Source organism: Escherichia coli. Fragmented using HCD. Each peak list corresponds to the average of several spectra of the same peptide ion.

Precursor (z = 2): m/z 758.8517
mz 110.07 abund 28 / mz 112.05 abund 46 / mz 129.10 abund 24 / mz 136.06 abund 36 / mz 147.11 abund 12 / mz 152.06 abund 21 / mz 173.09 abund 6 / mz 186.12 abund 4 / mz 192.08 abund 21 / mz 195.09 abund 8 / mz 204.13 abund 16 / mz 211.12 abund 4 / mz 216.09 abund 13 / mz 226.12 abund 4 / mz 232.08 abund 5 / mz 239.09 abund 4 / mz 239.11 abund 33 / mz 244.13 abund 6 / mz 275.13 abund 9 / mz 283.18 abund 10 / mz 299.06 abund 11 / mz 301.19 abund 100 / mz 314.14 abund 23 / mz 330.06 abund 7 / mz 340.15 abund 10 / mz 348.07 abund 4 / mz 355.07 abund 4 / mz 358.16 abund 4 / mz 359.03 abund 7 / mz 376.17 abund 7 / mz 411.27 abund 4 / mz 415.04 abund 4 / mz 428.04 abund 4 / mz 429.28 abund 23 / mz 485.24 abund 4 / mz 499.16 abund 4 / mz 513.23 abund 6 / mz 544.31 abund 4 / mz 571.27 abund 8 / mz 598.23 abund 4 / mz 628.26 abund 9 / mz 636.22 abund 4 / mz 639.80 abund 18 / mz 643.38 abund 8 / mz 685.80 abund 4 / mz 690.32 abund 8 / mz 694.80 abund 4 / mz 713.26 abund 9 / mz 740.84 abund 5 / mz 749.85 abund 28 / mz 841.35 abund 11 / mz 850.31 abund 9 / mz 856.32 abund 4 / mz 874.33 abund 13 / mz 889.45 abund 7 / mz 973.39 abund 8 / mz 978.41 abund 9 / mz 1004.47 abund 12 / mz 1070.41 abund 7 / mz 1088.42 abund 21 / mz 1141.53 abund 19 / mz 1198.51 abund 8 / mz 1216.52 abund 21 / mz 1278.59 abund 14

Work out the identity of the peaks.
- 110.07: imm. H
- 129.10: y1-H2O
- 147.11: y1
- 186.12: y2-H2O
- 204.13: y2
- 211.12: a2
- 239.11: b2
- 244.13: int. DK
- 275.13: int. HH
- 283.18: y3-H2O
- 301.19: y3
- 358.16: b3-H2O
- 376.17: b3
- 411.27: y4-H2O
- 429.28: y4
- 485.24: a4
- 499.16: int. HDMD
- 513.23: b4
- 544.31: y5
- 571.27: y10(2+)
- 628.26: b5
- 639.80: y11(2+)
- 643.38: y6
- 685.80: b12(2+)
- 690.32: y12(2+)
- 749.85: parent-H2O(2+)
- 856.32: b7-H2O
- 874.33: b7
- 889.45: y8
- 973.39: b8
- 1004.47: y9
- 1070.41: b9-H2O
- 1088.42: b9
- 1141.53: y10
- 1198.51: b10-H2O
- 1216.52: b10
- 1278.59: y11

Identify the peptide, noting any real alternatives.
{"HTHHDMDVDKPGK": "high, 99%"}

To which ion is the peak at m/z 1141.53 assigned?
At m/z 1141.53: y10, corresponding to the last 10 residues (HDMDVDKPGK), charge 1+.

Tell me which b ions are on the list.
b2, b3, b4, b5, b7, b8, b9, b10 and b12.